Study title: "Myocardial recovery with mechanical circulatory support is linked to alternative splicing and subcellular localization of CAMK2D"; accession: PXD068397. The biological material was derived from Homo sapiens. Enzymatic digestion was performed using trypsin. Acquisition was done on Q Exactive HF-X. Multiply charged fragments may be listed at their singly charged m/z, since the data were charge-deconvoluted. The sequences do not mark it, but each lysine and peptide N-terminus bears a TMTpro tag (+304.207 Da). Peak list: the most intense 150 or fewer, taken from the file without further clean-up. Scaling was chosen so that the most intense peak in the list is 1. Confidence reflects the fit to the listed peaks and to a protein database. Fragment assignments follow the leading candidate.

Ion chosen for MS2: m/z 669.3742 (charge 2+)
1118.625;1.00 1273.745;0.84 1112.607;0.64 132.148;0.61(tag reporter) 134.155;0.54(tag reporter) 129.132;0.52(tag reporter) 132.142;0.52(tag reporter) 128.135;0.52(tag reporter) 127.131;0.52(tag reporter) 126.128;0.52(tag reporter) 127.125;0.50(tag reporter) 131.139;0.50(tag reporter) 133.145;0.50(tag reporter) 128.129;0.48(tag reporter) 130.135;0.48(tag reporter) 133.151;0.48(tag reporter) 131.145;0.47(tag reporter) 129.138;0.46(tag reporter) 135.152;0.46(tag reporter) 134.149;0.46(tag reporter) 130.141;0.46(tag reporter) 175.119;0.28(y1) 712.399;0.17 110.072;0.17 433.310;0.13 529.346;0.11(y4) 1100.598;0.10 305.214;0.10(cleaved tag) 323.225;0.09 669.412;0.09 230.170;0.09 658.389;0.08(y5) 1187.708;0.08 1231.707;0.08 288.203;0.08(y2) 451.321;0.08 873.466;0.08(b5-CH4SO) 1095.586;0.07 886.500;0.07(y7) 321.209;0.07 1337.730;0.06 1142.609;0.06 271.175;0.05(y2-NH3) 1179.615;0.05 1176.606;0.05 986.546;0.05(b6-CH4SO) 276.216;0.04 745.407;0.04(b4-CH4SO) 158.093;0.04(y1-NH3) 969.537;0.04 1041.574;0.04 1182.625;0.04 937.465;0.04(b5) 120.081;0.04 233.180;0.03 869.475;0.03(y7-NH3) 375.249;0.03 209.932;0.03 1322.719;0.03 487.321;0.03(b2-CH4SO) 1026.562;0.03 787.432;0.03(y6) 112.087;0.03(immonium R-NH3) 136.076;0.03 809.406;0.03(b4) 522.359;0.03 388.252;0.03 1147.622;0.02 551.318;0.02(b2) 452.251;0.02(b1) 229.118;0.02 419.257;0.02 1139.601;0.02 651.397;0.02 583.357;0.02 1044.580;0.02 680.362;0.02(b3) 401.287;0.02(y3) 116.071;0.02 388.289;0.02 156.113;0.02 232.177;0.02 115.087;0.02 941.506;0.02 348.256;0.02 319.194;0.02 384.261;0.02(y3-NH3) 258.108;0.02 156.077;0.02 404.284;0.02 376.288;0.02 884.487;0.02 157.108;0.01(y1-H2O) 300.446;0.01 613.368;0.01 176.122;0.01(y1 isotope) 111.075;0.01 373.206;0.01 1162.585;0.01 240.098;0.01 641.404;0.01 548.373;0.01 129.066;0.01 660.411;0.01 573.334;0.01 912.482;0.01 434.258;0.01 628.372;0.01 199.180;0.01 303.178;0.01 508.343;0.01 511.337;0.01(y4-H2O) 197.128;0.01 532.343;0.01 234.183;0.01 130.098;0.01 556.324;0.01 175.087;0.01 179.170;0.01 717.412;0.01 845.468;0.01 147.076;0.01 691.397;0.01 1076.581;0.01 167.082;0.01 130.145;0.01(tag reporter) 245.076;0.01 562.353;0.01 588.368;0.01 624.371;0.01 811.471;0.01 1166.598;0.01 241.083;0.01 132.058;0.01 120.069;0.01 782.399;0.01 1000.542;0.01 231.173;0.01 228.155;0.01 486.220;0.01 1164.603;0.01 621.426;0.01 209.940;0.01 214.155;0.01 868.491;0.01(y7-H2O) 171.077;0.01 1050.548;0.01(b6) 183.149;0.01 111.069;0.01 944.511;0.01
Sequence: M[+15.9949]VEEQLIR
How sure: 0.99
Alternatives: none found
Modifications: oxidation on M1
Chemical formula: C51[13C]7H101N13[15N]2O18S
Monoisotopic mass: 1336.7345 Da
Mass error: -0.5 ppm
Explained intensity: 66%
Bonds covered: 7 of 7
Protein's organism: Homo sapiens
Observed mass: 1336.734 Da